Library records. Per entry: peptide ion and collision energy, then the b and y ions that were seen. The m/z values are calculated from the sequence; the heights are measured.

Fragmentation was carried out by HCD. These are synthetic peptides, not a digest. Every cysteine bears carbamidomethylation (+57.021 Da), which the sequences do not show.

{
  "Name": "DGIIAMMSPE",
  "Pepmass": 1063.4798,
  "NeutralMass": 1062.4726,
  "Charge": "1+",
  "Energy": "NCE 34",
  "peak_list": [[148.060, 29, "y1"], [173.056, 18, "b2"], [245.113, 999, "y2"], [286.140, 886, "b3"], [332.145, 316, "y3"], [399.224, 375, "b4"], [470.261, 821, "b5"], [601.301, 378, "b6"], [732.342, 64, "b7"], [819.374, 56, "b8"]]
}

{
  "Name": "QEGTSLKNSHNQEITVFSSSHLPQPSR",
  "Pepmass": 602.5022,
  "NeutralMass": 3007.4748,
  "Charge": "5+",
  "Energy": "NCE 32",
  "peak_list": [[175.119, 108, "y1"], [258.108, 27, "b2"], [292.661, 69, "y5^2"], [359.204, 187, "y3"], [417.733, 51, "y7^2"], [461.249, 53, "y8^2"], [485.227, 24, "b13^3"], [487.262, 51, "y4"], [504.765, 65, "y9^2"], [548.281, 270, "y10^2"], [584.315, 999, "y5"], [598.786, 95, "b11^2"], [616.294, 21, "b6"], [621.815, 415, "y11^2"], [662.816, 27, "b12^2"], [671.349, 103, "y12^2"], [697.399, 189, "y6"], [721.873, 118, "y13^2"], [727.337, 79, "b13^2"], [778.415, 43, "y14^2"], [834.458, 128, "y7"], [921.490, 33, "y8"], [1095.554, 28, "y10"]]
}

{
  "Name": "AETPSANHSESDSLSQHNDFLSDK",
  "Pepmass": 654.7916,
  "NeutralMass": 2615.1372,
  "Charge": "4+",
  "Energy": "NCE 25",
  "peak_list": [[147.113, 14, "y1"], [201.087, 395, "b2"], [262.140, 10, "y2"], [302.135, 141, "b3"], [349.172, 18, "y3"], [462.256, 8, "y4"], [488.230, 24, "y8^2"], [512.720, 2, "b10^2"], [531.578, 4, "y14^3"], [552.259, 9, "y9^2"], [595.775, 44, "y10^2"], [603.603, 6, "y16^3"], [609.324, 18, "y5"], [649.289, 7, "y17^3"], [669.947, 5, "b19^3"], [687.303, 16, "y18^3"], [695.833, 48, "y12^2"], [710.982, 15, "y19^3"], [724.351, 11, "y6"], [739.993, 129, "y20^3"], [753.347, 7, "y13^2"], [772.344, 999, "y21^3"], [785.676, 19, "b22^3"], [796.863, 36, "y14^2"], [806.026, 699, "y22^3"], [838.394, 30, "y7"], [849.041, 16, "y23^3"], [861.384, 18, "y15^2"], [904.900, 67, "y16^2"], [973.430, 18, "y17^2"], [975.453, 23, "y8"], [1030.451, 13, "y18^2"], [1103.512, 4, "y9"], [1109.486, 12, "y20^2"], [1190.544, 10, "y10"]]
}

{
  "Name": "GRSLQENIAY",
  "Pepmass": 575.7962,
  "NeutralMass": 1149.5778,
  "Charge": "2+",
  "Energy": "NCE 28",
  "peak_list": [[182.081, 679, "y1"], [214.130, 15, "b2"], [253.118, 644, "y2"], [271.656, 17, "b5^2"], [301.162, 5, "b3"], [336.177, 38, "b6^2"], [366.202, 23, "y3"], [393.199, 493, "b7^2"], [414.246, 53, "b4"], [449.741, 560, "b8^2"], [480.245, 7, "y4"], [485.259, 142, "b9^2"], [542.305, 180, "b5"], [609.288, 5, "y5"], [671.347, 189, "b6"], [737.346, 8, "y6"], [785.390, 999, "b7"], [898.474, 912, "b8"], [969.511, 583, "b9"]]
}

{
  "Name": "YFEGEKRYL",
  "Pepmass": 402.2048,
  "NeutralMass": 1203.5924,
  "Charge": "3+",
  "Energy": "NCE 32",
  "peak_list": [[132.102, 133, "y1"], [290.184, 65, "y4^2"], [295.165, 47, "y2"], [311.139, 20, "b2"], [354.706, 24, "y5^2"], [383.216, 390, "y6^2"], [447.738, 252, "y7^2"], [451.266, 217, "y3"], [455.725, 22, "b7^2"], [521.272, 416, "y8^2"], [579.361, 444, "y4"], [708.404, 100, "y5"], [765.425, 999, "y6"], [894.468, 288, "y7"]]
}

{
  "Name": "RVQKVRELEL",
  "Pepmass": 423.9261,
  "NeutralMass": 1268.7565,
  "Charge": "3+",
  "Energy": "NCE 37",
  "peak_list": [[132.102, 999, "y1"], [256.177, 430, "b2"], [306.203, 80, "b5^2"], [384.254, 583, "b6^2"], [448.775, 969, "b7^2"], [505.317, 390, "b8^2"], [512.330, 230, "b4"], [569.838, 462, "b9^2"], [611.399, 97, "b5"], [659.372, 116, "y5"], [758.441, 123, "y6"]]
}

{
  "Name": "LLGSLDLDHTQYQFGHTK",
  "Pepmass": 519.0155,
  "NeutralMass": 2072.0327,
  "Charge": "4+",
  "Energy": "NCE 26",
  "peak_list": [[147.113, 25, "y1"], [221.624, 2, "y4^2"], [227.175, 457, "b2"], [248.160, 75, "y2"], [284.197, 33, "b3"], [295.158, 29, "y5^2"], [359.188, 14, "y6^2"], [371.229, 18, "b4"], [385.219, 26, "y3"], [416.204, 11, "y10^3"], [440.719, 57, "y7^2"], [442.241, 155, "y4"], [484.313, 4, "b5"], [492.241, 19, "y12^3"], [504.749, 4, "y8^2"], [530.583, 22, "y13^3"], [555.272, 29, "y9^2"], [568.278, 284, "y14^3"], [589.309, 345, "y5"], [597.288, 131, "y15^3"], [616.295, 448, "y16^3"], [623.802, 124, "y10^2"], [642.983, 10, "b17^3"], [653.990, 126, "y17^3"], [678.843, 17, "b12^2"], [681.315, 196, "y11^2"], [717.368, 105, "y6"], [737.857, 289, "y12^2"], [742.873, 10, "b13^2"], [795.371, 999, "y13^2"], [844.918, 4, "b15^2"], [851.913, 387, "y14^2"], [880.431, 96, "y7"], [895.429, 113, "y15^2"], [923.940, 179, "y16^2"], [1008.490, 22, "y8"], [1109.537, 34, "y9"], [1193.616, 4, "b11"]]
}

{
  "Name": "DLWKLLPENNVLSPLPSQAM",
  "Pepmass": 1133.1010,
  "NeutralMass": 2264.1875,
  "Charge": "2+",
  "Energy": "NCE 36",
  "peak_list": [[150.058, 71, "y1"], [221.095, 16, "y2"], [229.118, 24, "b2"], [349.154, 82, "y3"], [415.198, 135, "b3"], [436.186, 47, "y4"], [533.239, 999, "y5"], [543.293, 77, "b4"], [612.325, 24, "b10^2"], [646.323, 52, "y6"], [656.377, 283, "b5"], [661.859, 20, "b11^2"], [743.376, 209, "y7"], [761.917, 2, "b13^2"], [769.461, 295, "b6"], [810.443, 4, "b14^2"], [830.408, 115, "y8"], [866.513, 16, "b7"], [943.492, 14, "y9"], [995.556, 12, "b8"], [1109.599, 9, "b9"], [1223.642, 8, "b10"], [1322.710, 11, "b11"], [1435.794, 7, "b12"], [1496.741, 3, "y14"], [1522.826, 3, "b13"]]
}

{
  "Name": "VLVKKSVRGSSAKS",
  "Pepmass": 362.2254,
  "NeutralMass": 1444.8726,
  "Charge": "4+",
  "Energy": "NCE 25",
  "peak_list": [[106.050, 110, "y1"], [213.160, 99, "b2"], [234.145, 28, "y2"], [378.891, 143, "y11^3"], [411.914, 576, "y12^3"], [439.738, 120, "y9^2"], [449.609, 999, "y13^3"], [503.786, 280, "y10^2"], [567.833, 307, "y11^2"], [571.356, 24, "b11^2"], [617.367, 36, "y12^2"]]
}

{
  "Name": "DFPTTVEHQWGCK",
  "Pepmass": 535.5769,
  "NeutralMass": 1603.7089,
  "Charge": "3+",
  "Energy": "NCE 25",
  "peak_list": [[147.113, 6, "y1"], [263.103, 91, "b2"], [307.143, 5, "y2"], [364.165, 14, "y3"], [472.706, 5, "y7^2"], [522.240, 13, "y8^2"], [550.244, 26, "y4"], [572.764, 76, "y9^2"], [623.288, 138, "y10^2"], [671.814, 999, "y11^2"], [678.303, 19, "y5"], [815.362, 26, "y6"], [944.404, 27, "y7"], [1043.473, 7, "y8"], [1144.520, 6, "y9"]]
}

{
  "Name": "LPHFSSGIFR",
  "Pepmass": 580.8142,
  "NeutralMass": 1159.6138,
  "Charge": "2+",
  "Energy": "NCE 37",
  "peak_list": [[175.119, 150, "y1"], [211.144, 43, "b2"], [322.187, 22, "y2"], [348.203, 73, "b3"], [475.746, 448, "y8^2"], [492.293, 31, "y4"], [495.271, 12, "b4"], [524.272, 101, "y9^2"], [579.325, 98, "y5"], [666.357, 662, "y6"], [726.357, 10, "b7"], [813.425, 999, "y7"], [950.484, 370, "y8"], [1047.537, 41, "y9"]]
}